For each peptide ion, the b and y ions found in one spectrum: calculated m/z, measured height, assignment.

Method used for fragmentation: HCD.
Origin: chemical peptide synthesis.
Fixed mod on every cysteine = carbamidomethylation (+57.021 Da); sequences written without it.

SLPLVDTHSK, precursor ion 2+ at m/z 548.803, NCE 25
147.1128 [2.9][y1] 201.1234 [14.6][b2] 234.1448 [0.7][y2] 294.1428 [0.2][y5++] 298.1761 [1.3][b3]
371.2037 [0.3][y3] 400.2191 [0.4][y7++] 411.2602 [0.5][b4] 448.7455 [100.0][y8++] 472.2514 [1.7][y4]
505.2875 [0.7][y9++] 510.3286 [0.4][b5] 587.2784 [2.7][y5] 686.3468 [6.4][y6] 799.4308 [2.7][y7]
896.4836 [14.0][y8] 950.4942 [0.3][b9]

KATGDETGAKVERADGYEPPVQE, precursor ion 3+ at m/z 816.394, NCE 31
148.0604 [8.2][y1] 200.1394 [3.8][b2] 276.1190 [35.2][y2] 301.1870 [2.3][b3] 358.2085 [0.9][b4]
375.1874 [1.3][y3] 472.2402 [10.3][y4] 473.2354 [9.7][b5] 529.7775 [1.4][b11++] 569.2930 [69.3][y5]
602.2780 [3.1][b6] 672.3493 [1.6][b13++] 698.3356 [0.8][y6] 703.3257 [2.3][b7] 707.8679 [0.9][b14++]
760.3472 [1.2][b8] 765.3813 [11.5][b15++] 793.8921 [3.1][b16++] 831.3843 [4.2][b9] 875.4238 [14.5][b17++]
918.4203 [2.3][y8] 939.9451 [100.0][b18++] 959.4792 [2.1][b10] 987.9738 [0.7][y18++] 988.4714 [16.4][b19++]
1036.9978 [7.9][b20++] 1086.5320 [33.2][b21++] 1124.5219 [0.6][y21++] 1150.5613 [2.7][b22++] 1160.0404 [0.8][y22++]
1187.5902 [1.0][b12] 1529.7554 [0.9][b15] 1878.8828 [1.7][b18]

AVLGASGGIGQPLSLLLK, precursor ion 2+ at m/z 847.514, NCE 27
147.1128 [7.5][y1] 171.1128 [17.3][b2] 260.1969 [14.3][y2] 284.1969 [8.6][b3] 341.2183 [10.7][b4]
373.2809 [15.3][y3] 412.2554 [17.7][b5] 486.3650 [8.5][y4] 499.2875 [7.6][b6] 556.3090 [12.1][b7]
573.3970 [16.6][y5] 598.3741 [1.9][y12++] 613.3304 [21.2][b8] 641.8901 [3.6][y13++] 677.4086 [2.6][y14++]
686.4811 [1.3][y6] 705.9194 [12.1][y15++] 726.4145 [21.0][b9] 762.4614 [46.1][y16++] 783.5339 [71.9][y7]
911.4945 [11.8][b11] 968.6139 [100.0][y9] 1081.6980 [14.4][y10] 1121.6313 [3.2][b13] 1138.7194 [26.9][y11]
1195.7408 [49.6][y12] 1208.6633 [2.6][b14] 1282.7729 [67.5][y13] 1321.7474 [2.3][b15] 1353.8101 [12.6][y14]
1410.8315 [24.7][y15] 1434.8315 [2.8][b16] 1523.9155 [3.5][y16]

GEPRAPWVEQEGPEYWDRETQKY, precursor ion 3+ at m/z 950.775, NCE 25
182.0812 [12.6][y1] 310.1761 [52.8][y2] 412.7167 [31.3][y6++] 511.2623 [20.2][b5] 511.7563 [13.1][b9++]
575.7856 [25.4][b10++] 608.3151 [15.2][b6] 640.3069 [24.1][b11++] 644.8015 [20.1][y9++] 668.8177 [17.0][b12++]
757.8492 [40.7][y11++] 781.8654 [16.5][b14++] 786.3599 [100.0][y12++] 794.3944 [25.6][b7] 824.4261 [18.9][y6]
863.3970 [23.8][b15++] 893.4628 [47.4][b8] 914.9105 [21.9][y14++] 939.4531 [23.6][y7] 979.4318 [13.9][y15++]
1022.5054 [51.8][b9] 1125.5323 [22.0][y8] 1150.5640 [15.2][b10] 1156.5220 [22.5][b19++] 1207.0458 [23.3][b20++]
1271.0751 [92.4][b21++] 1279.6066 [39.4][b11] 1336.6281 [38.6][b12] 1514.6910 [19.1][y11] 1571.7125 [15.2][y12]

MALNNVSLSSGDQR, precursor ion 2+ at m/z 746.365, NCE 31
175.1190 [4.0][y1] 203.0849 [22.8][b2] 303.1775 [43.0][y2] 316.1689 [7.9][b3] 418.2045 [1.0][y3]
430.2119 [4.4][b4] 475.2259 [5.0][y4] 544.2548 [4.9][b5] 562.2579 [11.7][y5] 643.3232 [5.0][b6]
649.2900 [30.3][y6] 730.3552 [0.8][b7] 762.3741 [19.2][y7] 843.4393 [0.4][b8] 849.4061 [100.0][y8]
930.4713 [1.9][b9] 948.4745 [22.3][y9] 1062.5175 [19.9][y10] 1176.5603 [19.6][y11] 1289.6444 [4.8][y12]
1360.6815 [1.2][y13]

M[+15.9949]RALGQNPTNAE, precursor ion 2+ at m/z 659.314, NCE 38
148.0604 [19.5][y1] 219.0975 [23.4][y2] 304.1438 [6.2][b2] 333.1405 [8.3][y3] 337.1761 [5.6][b6++]
375.1809 [7.1][b3] 394.1976 [14.5][b7++] 434.1881 [2.4][y4] 442.7240 [3.3][b8++] 488.2650 [22.2][b4]
493.2478 [2.5][b9++] 531.2409 [16.2][y5] 545.2864 [15.5][b5] 550.2693 [1.0][b10++] 585.7878 [6.7][b11++]
585.7968 [6.7][y11++] 673.3450 [43.1][b6] 787.3879 [100.0][b7] 985.4884 [6.9][b9] 1099.5312 [2.8][b10]

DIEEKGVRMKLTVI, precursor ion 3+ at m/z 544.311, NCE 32
132.1019 [49.6][y1] 229.1183 [41.2][b2] 231.1703 [19.3][y2] 332.2180 [2.3][y3] 358.1609 [13.0][b3]
445.3021 [0.8][y4] 464.2484 [2.4][b8++] 487.2035 [2.7][b4] 508.8179 [6.9][y9++] 572.8654 [17.8][y10++]
593.8161 [12.0][b10++] 637.3867 [35.3][y11++] 650.3581 [20.2][b11++] 700.8820 [33.9][b12++] 701.9080 [100.0][y12++]
750.4161 [27.1][b13++] 758.4500 [2.5][y13++] 1016.6285 [1.6][y9]

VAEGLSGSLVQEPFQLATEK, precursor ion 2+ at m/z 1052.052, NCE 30
147.1128 [8.1][y1] 171.1128 [4.0][b2] 276.1554 [7.5][y2] 300.1554 [4.8][b3] 357.1768 [2.9][b4]
377.2031 [25.8][y3] 448.2402 [24.5][y4] 470.2609 [3.0][b5] 557.2930 [24.0][b6] 561.3243 [23.9][y5]
614.3144 [5.9][b7] 689.3828 [14.6][y6] 701.3464 [15.3][b8] 814.4305 [19.4][b9] 836.4512 [3.8][y7]
913.4989 [14.3][b10] 933.5040 [100.0][y8] 1062.5466 [40.2][y9] 1170.6001 [6.1][b12] 1190.6052 [57.2][y10]
1289.6736 [59.0][y11] 1402.7577 [18.2][y12] 1546.8112 [40.0][y14]